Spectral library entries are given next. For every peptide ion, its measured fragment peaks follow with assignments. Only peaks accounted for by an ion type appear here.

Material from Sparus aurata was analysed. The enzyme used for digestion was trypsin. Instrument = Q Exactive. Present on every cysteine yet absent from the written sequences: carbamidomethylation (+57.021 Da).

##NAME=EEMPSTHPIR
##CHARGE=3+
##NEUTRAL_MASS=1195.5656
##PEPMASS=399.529
84.045 (rel. 32) [Imm-E-H2O]
86.097 (rel. 56) [Imm-L/I]
102.055 (rel. 19) [a1]
104.053 (rel. 100) [Imm-M]
110.071 (rel. 44) [Imm-H]
157.097 (rel. 10) [int. PS-CO]
158.092 (rel. 2) [y1-NH3]
167.081 (rel. 15) [int. PS-H2O]
175.118 (rel. 23) [y1]
183.149 (rel. 2) [int. PI-CO]
185.091 (rel. 12) [int. PS]
193.131 (rel. 11) [y3^2+]
211.118 (rel. 3) [int. TH-CO]
211.143 (rel. 2) [int. PI]
231.097 (rel. 15) [a2]
239.113 (rel. 5) [int. TH]
241.081 (rel. 12) [b2-H2O]
259.092 (rel. 9) [b2]
261.660 (rel. 12) [y4^2+]
268.128 (rel. 7) [int. PST-H2O]
269.820 (rel. 16) [y7^3+]
286.139 (rel. 3) [int. PST]
288.202 (rel. 5) [y2]
303.179 (rel. 5) [y5-H2O^2+]
308.135 (rel. 2) [int. STH-H2O]
312.184 (rel. 7) [y5^2+]
326.145 (rel. 4) [int. STH]
346.694 (rel. 4) [y6-H2O^2+]
355.699 (rel. 19) [y6^2+]
368.228 (rel. 5) [y3-NH3]
385.254 (rel. 60) [y3]
395.222 (rel. 3) [y7-H2O^2+]
404.226 (rel. 54) [y7^2+]
423.197 (rel. 5) [int. PSTH]
469.746 (rel. 2) [y8^2+]
522.313 (rel. 18) [y4]
623.360 (rel. 15) [y5]
692.380 (rel. 2) [y6-H2O]
710.392 (rel. 29) [y6]
807.443 (rel. 10) [y7]
$$$$
Match confidence: 99%